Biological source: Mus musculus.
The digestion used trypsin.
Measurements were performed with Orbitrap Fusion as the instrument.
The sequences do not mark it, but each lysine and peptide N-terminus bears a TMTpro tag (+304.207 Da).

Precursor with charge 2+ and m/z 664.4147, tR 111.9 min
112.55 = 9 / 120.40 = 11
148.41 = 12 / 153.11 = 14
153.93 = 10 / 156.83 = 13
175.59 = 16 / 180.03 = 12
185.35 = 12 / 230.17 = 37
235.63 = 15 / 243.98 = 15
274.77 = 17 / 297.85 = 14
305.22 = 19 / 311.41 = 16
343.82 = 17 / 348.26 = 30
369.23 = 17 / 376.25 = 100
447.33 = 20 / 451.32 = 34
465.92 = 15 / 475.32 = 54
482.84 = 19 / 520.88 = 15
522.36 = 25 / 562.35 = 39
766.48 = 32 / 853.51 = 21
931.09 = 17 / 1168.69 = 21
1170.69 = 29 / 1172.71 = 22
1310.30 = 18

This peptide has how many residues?
7 amino acid residues.

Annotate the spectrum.
451.32 is y1 +K | 522.36 is y2 +A | 766.48 is y4 +PF | 853.51 is y5 +S | 376.25 is b1 +A | 475.32 is b2 +V | 562.35 is b3 +S | 348.26 is a1 | 447.33 is a2 | 305.22 is whole tag

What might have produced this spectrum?
  AVSPFAK [good]

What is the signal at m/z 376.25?
What appears at m/z 376.25 is b1, namely the first residue (A), charge 1+.